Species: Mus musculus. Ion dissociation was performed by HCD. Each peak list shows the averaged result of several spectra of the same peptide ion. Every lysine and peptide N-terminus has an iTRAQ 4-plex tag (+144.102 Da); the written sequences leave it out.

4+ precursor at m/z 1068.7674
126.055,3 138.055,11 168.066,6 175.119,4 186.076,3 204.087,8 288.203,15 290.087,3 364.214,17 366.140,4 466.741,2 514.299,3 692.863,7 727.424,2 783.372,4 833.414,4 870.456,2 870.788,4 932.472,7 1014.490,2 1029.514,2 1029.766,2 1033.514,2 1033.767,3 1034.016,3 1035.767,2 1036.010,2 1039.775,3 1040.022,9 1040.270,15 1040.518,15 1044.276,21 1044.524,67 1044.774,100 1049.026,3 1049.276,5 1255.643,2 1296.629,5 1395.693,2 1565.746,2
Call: SGFARPGDLEFEDFSQVINRVPS(ph)DSSLGTPDGRPELR
ID confidence: low, 60%
Next best: SGFARPGDLEFEDFS(ph)QVINRVPSDSSLGTPDGRPELR [very low, 20%]
Same sequence; the site is what is uncertain.
Fragment annotation, assuming the first: [(175.12, "y1"), (288.20, "y2"), (514.30, "y4"), (727.42, "y6"), (364.21, "y6++"), (692.86, "y13++"), (932.47, "b8"), (466.74, "b8++"), (1565.75, "b13"), (783.37, "b13++"), (833.41, "y16-H3PO4++"), (1395.69, "b24-H3PO4++"), (1044.28, "prec-H3PO4++++"), (1044.52, "prec-H3PO4++++ isotope"), (1044.77, "prec-H3PO4++++ 2nd isotope")]